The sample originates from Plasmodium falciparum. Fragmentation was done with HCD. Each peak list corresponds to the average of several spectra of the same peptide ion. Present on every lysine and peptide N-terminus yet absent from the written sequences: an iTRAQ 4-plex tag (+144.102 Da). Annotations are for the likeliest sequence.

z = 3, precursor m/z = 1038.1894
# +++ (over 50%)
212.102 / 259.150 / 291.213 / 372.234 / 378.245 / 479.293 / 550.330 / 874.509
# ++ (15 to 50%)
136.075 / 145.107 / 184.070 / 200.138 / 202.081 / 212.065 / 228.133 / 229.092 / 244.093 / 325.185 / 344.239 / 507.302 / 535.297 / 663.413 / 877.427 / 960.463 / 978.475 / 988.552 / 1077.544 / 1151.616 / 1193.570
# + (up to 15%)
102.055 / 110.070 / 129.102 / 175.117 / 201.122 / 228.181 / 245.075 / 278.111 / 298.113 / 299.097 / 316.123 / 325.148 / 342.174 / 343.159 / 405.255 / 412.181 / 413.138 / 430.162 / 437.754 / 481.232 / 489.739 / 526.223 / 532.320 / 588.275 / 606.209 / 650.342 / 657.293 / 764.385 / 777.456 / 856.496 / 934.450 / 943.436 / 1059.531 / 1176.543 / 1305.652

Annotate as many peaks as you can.
136.075 (Imm-Y), 145.107 (cleaved tag), 184.070 (int NS-H2O), 200.138 (int LN-CO), 201.122 (int TV), 202.081 (int NS), 212.102 (int NP), 228.133 (int LN), 229.092 (int NN), 259.150 (b1), 278.111 (int YN), 291.213 (y1), 298.113 (int NNS-H2O), 316.123 (int NNS), 325.185 (int PNI), 342.174 (int LNN), 343.159 (int DLN), 344.239 (a2), 372.234 (b2), 378.245 (y2), 430.162 (int NNSN), 437.754 (y7++), 479.293 (y3), 507.302 (a3), 532.320 (y4-H2O), 535.297 (b3), 550.330 (y4), 663.413 (y5), 777.456 (y6), 856.496 (y7-H2O), 874.509 (y7), 877.427 (b6), 960.463 (b7-H2O), 978.475 (b7), 988.552 (y8), 1059.531 (b8-H2O), 1077.544 (b8), 1151.616 (y9), 1305.652 (b10)

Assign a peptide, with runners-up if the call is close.
NIYNNNTVDLNNSNNIYNPNIATSK (confident)

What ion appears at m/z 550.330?
Ion y4 is the peak at m/z 550.330: the last 4 residues (ATSK), charge 1+.

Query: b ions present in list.
b1, b2, b3, b6, b7, b8 and b10.